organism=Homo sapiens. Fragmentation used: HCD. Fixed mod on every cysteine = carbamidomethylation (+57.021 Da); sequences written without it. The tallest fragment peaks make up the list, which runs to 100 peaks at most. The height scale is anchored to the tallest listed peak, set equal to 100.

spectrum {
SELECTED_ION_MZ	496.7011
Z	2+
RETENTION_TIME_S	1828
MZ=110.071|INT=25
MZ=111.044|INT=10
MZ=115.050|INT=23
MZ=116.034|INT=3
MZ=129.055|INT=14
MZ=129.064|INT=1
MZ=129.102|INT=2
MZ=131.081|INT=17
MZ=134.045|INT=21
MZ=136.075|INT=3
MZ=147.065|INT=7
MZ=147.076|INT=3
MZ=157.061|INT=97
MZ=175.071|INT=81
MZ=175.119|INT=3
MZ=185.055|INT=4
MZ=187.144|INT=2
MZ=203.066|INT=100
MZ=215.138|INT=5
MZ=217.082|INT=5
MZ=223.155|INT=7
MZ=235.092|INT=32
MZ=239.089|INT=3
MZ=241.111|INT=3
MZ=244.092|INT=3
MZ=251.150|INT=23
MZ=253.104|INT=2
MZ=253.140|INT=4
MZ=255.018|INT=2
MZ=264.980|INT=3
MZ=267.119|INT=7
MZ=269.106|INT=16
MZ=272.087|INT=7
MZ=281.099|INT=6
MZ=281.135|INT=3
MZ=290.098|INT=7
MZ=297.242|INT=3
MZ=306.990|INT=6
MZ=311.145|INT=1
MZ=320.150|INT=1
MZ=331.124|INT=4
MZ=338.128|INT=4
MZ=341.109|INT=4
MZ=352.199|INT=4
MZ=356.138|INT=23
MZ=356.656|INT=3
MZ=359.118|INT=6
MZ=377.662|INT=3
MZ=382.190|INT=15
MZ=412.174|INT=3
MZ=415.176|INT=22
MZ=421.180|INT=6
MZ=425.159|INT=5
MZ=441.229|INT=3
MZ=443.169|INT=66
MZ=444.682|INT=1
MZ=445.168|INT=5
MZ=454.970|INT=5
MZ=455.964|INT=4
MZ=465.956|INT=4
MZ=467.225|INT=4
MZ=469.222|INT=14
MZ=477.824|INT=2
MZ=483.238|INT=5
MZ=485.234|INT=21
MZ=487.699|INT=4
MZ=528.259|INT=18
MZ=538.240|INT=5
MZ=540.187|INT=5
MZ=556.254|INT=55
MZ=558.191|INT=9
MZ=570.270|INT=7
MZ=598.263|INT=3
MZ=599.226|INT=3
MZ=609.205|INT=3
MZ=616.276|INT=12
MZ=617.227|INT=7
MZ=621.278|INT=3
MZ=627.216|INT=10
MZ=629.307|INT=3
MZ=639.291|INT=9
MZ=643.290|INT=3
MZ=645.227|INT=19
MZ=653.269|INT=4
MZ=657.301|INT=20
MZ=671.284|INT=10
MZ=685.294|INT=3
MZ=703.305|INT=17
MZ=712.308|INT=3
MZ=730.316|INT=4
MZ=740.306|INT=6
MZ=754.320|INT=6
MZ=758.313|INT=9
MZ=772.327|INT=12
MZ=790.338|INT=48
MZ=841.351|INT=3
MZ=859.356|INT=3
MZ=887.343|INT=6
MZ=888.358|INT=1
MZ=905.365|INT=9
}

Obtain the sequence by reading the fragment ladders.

With m/z 496.7011 and charge 2+, the precursor has a neutral mass of 991.388 Da.

Here is the y series, read from the C-terminus and starting from water plus a proton (19.018):
y1 134.045: +115.027 = D
y2 235.092: +101.047 = T
y4 485.234: +250.142 = possibly H + L/I
y5 616.276: +131.042 = M
y6 703.305: +87.029 = S
y7 790.338: +87.033 = S
y8 905.365: +115.027 = a gap consistent with D
The whole peptide (MH+) lies 87.03 above the last y ion, matching S

b ions, from the N-terminus, starting at a proton (1.007):
b2 203.066: +202.059 = possibly A + M, or D + S
b3 290.098: +87.032 = S
b? 645.227: +355.129 = a gap of unknown composition
b? 758.313: +113.086 = L/I
b? 859.356: +101.043 = T
Mass difference, last b ion to MH+ minus H2O: 115.03 = D

From b 645.227, y 485.234 and the neutral mass: 137.06 = H

Sequence with mass gaps: S[115.027 Da]SSMHLTD. Mass does not tell L from I, so L stands for either.

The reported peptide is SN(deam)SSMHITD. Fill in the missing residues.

N(deam) accounts for the 115.027 gap (calc. 115.027).
Peptide mass: 991.392 Da (calculated).

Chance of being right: 99%
Matched peaks:
mz,ion
110.071,imm H
116.034,y(1)-H2O
134.045,y(1)
175.071,a(2)
185.055,b(2)-H2O
187.144,int IT-CO
203.066,b(2)
215.138,int IT
217.082,y(2)-H2O
223.155,int HI-CO
235.092,y(2)
241.111,int MH-CO
251.150,int HI
269.106,int MH
272.087,b(3)-H2O
290.098,b(3)
338.128,int SMH-H2O
352.199,int HIT
356.138,int SMH
359.118,b(4)-H2O
382.190,int MHI
421.180,b(8)-H2O^2
443.169,int SSMH
467.225,y(4)-H2O
469.222,int SMHI
483.238,int MHIT
485.234,y(4)
487.699,precursor-H2O^2
598.263,y(5)-H2O
616.276,y(5)
627.216,b(6)-H2O
645.227,b(6)
685.294,y(6)-H2O
703.305,y(6)
730.316,a(7)
740.306,b(7)-H2O
758.313,b(7)
772.327,y(7)-H2O
790.338,y(7)
841.351,b(8)-H2O
859.356,b(8)
905.365,y(8)